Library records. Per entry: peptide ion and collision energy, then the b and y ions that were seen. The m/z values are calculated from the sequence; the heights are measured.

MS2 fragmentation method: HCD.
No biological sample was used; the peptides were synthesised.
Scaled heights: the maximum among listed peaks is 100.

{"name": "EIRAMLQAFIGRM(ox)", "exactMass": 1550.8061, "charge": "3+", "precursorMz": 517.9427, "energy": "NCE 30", "msms": [[166.053,1,"y1"],[246.634,11,"y4++"],[301.160,5,"b5++"],[320.168,11,"y5++"],[322.154,2,"y2"],[357.702,7,"b6++"],[379.176,100,"y3"],[399.235,3,"b3"],[421.731,18,"b7++"],[457.250,17,"b8++"],[470.272,4,"b4"],[492.260,99,"y4"],[601.313,48,"b5"],[639.328,71,"y5"],[655.347,6,"y11++"],[710.365,66,"y6"],[714.397,63,"b6"],[838.424,9,"y7"],[842.455,29,"b7"],[913.492,44,"b8"],[1060.561,11,"b9"]]}

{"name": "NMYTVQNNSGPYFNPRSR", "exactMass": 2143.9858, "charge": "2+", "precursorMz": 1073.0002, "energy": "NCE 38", "msms": [[175.119,35,"y1"],[246.091,100,"b2"],[262.151,25,"y2"],[409.154,87,"b3"],[510.202,40,"b4"],[515.305,26,"y4"],[818.403,8,"y14++"],[868.927,9,"y15++"],[950.458,25,"y16++"],[1036.532,9,"y8"],[1093.554,12,"y9"]]}

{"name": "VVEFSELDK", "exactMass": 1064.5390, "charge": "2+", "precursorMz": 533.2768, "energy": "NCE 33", "msms": [[147.113,11,"y1"],[199.144,46,"b2"],[262.140,14,"y2"],[328.187,5,"b3"],[375.224,14,"y3"],[483.743,1,"y8++"],[504.266,6,"y4"],[591.298,20,"y5"],[738.367,45,"y6"],[867.409,100,"y7"],[966.478,20,"y8"]]}